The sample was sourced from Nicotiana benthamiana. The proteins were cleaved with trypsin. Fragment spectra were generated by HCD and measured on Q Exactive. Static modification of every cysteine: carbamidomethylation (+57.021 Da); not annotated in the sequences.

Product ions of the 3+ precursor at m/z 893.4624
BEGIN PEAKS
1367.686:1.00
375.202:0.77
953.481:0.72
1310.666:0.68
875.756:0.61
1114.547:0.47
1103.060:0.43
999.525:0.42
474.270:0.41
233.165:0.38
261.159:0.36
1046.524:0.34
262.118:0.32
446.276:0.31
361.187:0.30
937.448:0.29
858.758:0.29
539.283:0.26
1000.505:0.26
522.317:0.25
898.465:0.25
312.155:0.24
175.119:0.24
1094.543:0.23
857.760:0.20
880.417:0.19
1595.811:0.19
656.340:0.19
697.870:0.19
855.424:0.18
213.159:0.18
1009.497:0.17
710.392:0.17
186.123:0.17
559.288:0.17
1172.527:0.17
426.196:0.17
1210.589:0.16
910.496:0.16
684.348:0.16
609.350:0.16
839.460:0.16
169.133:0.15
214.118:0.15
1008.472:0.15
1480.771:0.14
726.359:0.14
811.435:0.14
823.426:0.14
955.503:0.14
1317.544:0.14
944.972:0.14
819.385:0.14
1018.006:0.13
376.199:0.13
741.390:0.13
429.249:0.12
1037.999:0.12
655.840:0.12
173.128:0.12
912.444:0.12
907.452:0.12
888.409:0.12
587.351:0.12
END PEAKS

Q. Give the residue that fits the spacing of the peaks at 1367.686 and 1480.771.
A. The interval measures 113.085 and matches leucine or isoleucine (L/I), residue mass 113.084.

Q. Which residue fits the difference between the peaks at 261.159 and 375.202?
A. The observed gap, 114.043, agrees with the residue mass of asparagine (N), 114.043.

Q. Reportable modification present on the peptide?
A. The answer is no.

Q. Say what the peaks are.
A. 1367.686 = y13, 375.202 = b3, 953.481 = y18(2+), 1310.666 = y12, 1114.547 = y10, 1103.060 = y21(2+), 999.525 = y9, 474.270 = b4, 233.165 = a2, 261.159 = b2, 1046.524 = y20(2+), 262.118 = internal FN, 446.276 = a4, 361.187 = internal FNV, 539.283 = internal PVDNL, 522.317 = y4, 898.465 = y8, 312.155 = internal PVD, 175.119 = y1, 1094.543 = y21-NH3(2+), 656.340 = y12(2+) isotope, 855.424 = y16(2+), 213.159 = internal VL, 1009.497 = y19-NH3(2+), 710.392 = y6, 186.123 = internal NV-CO, 426.196 = internal PVDN, 684.348 = y13(2+), 609.350 = y5, 214.118 = internal NV, 1480.771 = y14, 811.435 = y7, 944.972 = y18-NH3(2+), 1018.006 = y19(2+), 1037.999 = y20-NH3(2+), 655.840 = y12(2+), 587.351 = b5

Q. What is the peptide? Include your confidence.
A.
1. IFNVLGEPVDNLGPVDTSTTSPIHR - high

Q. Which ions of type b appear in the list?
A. b2, b3, b4 and b5.

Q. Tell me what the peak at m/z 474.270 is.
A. m/z 474.270 is due to b4, that is, the first 4 residues (IFNV), charge 1+.

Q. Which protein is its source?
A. ATP synthase subunit beta, chloroplastic (atpB, Q3C1J5, Nicotiana sylvestris), residues 110 to 134 (other genes whose proteins hold it: 1).